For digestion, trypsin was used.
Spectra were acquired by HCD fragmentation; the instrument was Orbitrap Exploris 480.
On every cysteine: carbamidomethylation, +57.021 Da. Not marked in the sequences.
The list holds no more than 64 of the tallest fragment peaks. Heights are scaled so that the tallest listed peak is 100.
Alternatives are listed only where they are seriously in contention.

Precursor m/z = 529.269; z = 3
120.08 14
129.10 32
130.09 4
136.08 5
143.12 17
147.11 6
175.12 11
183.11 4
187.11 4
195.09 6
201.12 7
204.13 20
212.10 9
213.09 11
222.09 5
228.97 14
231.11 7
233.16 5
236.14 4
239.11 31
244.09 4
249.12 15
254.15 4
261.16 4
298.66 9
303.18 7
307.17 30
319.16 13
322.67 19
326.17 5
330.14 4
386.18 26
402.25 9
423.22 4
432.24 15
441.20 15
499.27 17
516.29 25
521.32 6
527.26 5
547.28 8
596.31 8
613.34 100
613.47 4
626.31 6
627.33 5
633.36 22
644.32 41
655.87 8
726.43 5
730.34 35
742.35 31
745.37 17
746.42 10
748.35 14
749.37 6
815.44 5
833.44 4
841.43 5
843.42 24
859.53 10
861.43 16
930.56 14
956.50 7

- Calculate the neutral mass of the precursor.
  Using (m/z − 1.00728) × 3, the mass is 1584.785 Da.

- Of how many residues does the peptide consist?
  14 residues.

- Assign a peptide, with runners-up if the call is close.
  {"THFIQDVTPDLDGK": "near certain, 99%"}

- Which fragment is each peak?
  {"imm(F)": 120.08, "y1-H2O": 129.10, "y1-NH3": 130.09, "y1": 147.11, "y2-NH3": 187.11, "y2": 204.13, "b2": 239.11, "y3": 319.16, "y6^2": 322.67, "int. PDL": 326.17, "b3": 386.18, "y4": 432.24, "int. PDLD": 441.20, "b4": 499.27, "y5": 547.28, "y6-H2O": 626.31, "b5": 627.33, "y6": 644.32, "b6": 742.35, "y7": 745.37, "b7": 841.43}

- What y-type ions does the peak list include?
  y1, y2, y3, y4, y5, y6 and y7.

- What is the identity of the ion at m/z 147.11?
  m/z 147.11: y1, the last residue (K), charge 1+.

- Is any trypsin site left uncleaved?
  None present.

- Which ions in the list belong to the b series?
  b2, b3, b4, b5, b6 and b7.